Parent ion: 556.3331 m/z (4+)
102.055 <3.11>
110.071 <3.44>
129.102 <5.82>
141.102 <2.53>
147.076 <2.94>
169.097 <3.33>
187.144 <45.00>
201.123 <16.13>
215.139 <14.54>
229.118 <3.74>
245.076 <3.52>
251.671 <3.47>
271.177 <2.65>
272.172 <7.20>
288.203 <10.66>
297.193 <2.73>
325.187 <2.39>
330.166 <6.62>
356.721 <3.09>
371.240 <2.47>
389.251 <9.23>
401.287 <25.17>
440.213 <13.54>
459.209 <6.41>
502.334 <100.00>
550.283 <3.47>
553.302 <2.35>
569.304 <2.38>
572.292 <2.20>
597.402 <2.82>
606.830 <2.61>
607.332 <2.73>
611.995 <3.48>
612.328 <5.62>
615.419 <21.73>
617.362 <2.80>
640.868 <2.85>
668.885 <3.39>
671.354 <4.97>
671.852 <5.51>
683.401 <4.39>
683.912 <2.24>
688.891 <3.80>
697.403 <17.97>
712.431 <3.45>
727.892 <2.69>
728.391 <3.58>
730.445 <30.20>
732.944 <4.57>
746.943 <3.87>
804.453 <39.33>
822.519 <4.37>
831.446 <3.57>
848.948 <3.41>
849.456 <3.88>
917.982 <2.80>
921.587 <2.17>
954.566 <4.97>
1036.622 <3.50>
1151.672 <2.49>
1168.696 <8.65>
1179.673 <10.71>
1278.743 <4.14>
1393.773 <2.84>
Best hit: TIDELKKLNLPAGVDITIRI
Reliability: 99%
Could also be: none close
Molecular formula: C100H176N26O30; Share of listed intensity explained: 76%; Bond coverage: 11 of 19; From protein: Small ribosomal subunit protein uS10 (rpsJ, B2UMU1); Species: Akkermansia muciniphila; Observed mass: 2221.303 Da; Order not fixed by the main ion series: T1-I2, K6-L10, P11-G13, R19-I20
Labelled peaks:
288.203 y2+
401.287 y3+
502.334 y4+
251.671 y4++
615.419 y5+
730.445 y6+
215.139 b2+
330.166 b3+
459.209 b4+
572.292 b5+
1168.696 b10+
697.403 b13++
746.943 b14++
804.453 b15++
271.177 y2-NH3+
597.402 y5-H2O+
712.431 y6-H2O+
356.721 y6-H2O++
1036.622 y10-H2O+
1151.672 b10-NH3+
688.891 b13-NH3++
187.144 a2+
141.102 PA-CO internal
169.097 PA internal
201.123 ID-CO internal
229.118 ID internal
245.076 DE internal
325.187 NLP internal
371.240 TIR internal
440.213 PAGVD internal
553.302 PAGVDI internal
102.055 Imm-E

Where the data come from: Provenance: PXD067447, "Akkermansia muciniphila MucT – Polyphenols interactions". Organism of origin: Akkermansia muciniphila ATCC BAA-835. Recorded for this sample: strain: MucT (ATCC BAA-835); material: cells; medium: basal medium; treatment: vehicle control; time: 12 h. The sample was digested using trypsin. Instrument and fragmentation method: Orbitrap Exploris 480, HCD.